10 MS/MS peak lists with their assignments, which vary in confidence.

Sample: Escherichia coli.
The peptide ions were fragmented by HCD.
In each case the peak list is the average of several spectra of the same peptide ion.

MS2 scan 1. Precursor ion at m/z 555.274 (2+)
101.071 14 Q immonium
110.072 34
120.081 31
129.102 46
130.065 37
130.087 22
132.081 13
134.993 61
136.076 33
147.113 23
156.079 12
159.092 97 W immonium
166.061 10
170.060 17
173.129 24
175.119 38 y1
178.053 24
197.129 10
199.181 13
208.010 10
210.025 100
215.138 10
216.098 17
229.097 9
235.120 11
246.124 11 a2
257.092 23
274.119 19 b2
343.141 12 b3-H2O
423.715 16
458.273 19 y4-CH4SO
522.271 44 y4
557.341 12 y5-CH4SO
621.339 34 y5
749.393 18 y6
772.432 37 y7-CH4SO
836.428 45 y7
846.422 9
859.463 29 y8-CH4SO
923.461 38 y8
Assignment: WSSQVSM[+15.9949]LR
P(correct): 0.99

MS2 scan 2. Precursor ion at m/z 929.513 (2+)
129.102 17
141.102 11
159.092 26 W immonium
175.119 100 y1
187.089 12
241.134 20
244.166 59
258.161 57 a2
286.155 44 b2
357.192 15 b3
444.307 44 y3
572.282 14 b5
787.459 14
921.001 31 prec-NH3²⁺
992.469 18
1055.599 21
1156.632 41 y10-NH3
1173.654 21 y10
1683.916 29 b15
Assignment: WVASQITGEVTLELRR
P(correct): 0.90
From protein: Argininosuccinate synthase (argG, P0A6E4)

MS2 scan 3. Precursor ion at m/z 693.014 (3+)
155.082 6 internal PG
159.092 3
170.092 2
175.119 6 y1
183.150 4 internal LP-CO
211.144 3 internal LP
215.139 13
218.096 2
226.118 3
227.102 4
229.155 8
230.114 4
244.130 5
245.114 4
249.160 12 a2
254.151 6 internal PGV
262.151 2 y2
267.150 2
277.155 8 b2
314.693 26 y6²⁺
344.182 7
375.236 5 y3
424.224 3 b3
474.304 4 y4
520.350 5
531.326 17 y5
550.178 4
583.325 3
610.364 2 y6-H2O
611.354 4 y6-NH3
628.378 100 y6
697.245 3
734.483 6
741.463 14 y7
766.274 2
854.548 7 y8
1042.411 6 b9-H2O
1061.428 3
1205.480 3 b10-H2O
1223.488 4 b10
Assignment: YIFFGDDDSYLLPGVISR
P(correct): 0.99

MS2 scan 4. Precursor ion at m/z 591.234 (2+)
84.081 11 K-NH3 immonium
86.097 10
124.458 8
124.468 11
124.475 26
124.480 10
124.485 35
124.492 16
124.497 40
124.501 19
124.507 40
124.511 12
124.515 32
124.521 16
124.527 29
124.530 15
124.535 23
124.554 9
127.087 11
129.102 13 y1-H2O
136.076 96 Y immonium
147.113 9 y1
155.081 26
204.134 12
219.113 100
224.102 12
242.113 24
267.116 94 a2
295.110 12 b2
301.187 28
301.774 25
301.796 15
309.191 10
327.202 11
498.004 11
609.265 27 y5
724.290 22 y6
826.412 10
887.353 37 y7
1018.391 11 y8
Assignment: YMYDSC[+57.0215]QSK
P(correct): 0.99
From protein: Putative acyl-CoA thioester hydrolase YbhC (ybhC, P46130)

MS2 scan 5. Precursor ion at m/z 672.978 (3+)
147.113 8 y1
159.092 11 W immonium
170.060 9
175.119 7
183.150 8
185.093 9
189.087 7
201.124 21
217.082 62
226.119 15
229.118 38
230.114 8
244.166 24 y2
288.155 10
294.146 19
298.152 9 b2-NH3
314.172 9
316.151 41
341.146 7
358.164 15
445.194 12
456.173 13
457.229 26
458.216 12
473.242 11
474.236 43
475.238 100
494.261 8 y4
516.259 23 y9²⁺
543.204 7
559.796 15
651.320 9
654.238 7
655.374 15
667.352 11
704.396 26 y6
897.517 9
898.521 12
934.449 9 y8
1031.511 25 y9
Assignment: WKPDQDSEPDDPISYPK
P(correct): 0.90

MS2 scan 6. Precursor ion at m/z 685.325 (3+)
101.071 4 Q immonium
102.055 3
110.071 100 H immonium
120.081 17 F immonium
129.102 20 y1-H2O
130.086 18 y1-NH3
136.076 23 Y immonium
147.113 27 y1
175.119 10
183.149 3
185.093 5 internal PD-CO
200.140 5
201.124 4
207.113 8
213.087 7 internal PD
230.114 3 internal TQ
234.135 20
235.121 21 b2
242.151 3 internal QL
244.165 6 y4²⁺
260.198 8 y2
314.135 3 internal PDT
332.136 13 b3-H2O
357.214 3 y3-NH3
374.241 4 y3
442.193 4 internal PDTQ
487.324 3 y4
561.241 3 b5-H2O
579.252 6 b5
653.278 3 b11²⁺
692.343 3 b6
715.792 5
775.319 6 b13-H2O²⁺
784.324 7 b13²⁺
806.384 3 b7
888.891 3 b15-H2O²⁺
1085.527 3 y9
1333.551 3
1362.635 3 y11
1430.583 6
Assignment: HPDTQLNYANEFDLNIK, carrying a sodium ion in place of a proton (+21.982 Da) at an undetermined site
P(correct): 0.99
From protein: Protease 7 (ompT, P09169)

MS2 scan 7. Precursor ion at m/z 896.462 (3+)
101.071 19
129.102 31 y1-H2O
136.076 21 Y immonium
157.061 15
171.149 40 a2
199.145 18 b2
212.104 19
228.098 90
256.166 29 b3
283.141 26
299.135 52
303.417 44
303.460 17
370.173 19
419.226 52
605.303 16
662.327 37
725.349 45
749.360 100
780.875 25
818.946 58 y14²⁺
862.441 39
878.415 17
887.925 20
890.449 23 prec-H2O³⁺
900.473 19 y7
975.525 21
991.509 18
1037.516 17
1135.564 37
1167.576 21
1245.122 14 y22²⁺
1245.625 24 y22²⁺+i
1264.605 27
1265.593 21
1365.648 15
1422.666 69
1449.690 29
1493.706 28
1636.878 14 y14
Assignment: VVGVDETTSYPPETAKLPHIGYWK
P(correct): 0.60
Close rivals: anything else (prob. 0.40)

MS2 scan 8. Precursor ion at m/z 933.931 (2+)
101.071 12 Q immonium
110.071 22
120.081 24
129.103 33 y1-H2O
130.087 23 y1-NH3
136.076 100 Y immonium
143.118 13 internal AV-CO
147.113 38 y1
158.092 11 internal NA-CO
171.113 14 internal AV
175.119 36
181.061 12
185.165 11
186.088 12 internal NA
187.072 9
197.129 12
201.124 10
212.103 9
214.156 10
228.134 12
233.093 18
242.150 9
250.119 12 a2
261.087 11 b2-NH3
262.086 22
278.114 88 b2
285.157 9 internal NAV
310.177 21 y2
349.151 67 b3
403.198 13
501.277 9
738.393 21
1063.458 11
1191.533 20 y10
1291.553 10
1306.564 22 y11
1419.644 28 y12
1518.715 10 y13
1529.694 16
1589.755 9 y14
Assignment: YNAVIDQMLEEGTAYK, carrying a sodium ion in place of a proton (+21.982 Da) at an undetermined site
P(correct): 0.99
From protein: Glutamate--tRNA ligase (gltX, P04805)

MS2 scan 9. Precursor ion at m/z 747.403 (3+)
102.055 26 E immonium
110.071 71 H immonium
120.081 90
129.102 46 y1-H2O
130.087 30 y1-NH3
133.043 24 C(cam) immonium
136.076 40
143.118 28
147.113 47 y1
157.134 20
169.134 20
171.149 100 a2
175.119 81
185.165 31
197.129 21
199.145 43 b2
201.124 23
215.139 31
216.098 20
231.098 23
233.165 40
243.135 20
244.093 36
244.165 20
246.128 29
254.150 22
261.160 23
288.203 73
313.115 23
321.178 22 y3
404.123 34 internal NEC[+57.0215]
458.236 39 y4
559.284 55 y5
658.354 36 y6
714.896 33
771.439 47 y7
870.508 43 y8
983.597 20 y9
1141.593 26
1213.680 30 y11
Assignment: VVNEC[+57.0215]IAAGITEIVLVTHSSK
P(correct): 0.99
From protein: UTP--glucose-1-phosphate uridylyltransferase (galU, P0AEP3)

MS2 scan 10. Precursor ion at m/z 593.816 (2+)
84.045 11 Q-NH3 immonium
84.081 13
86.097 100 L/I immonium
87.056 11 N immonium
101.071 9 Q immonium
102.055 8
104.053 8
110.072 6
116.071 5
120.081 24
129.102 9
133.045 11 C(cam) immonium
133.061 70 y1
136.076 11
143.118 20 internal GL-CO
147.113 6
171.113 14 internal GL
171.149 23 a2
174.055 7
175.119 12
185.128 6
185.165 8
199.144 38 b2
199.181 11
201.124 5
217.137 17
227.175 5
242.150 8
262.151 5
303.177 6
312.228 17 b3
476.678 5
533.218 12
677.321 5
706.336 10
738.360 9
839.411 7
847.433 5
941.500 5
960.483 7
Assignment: VVIVGC[+57.0215]GAQGLN
P(correct): 0.90
From protein: Ketol-acid reductoisomerase (NADP(+)) (ilvC, P05793)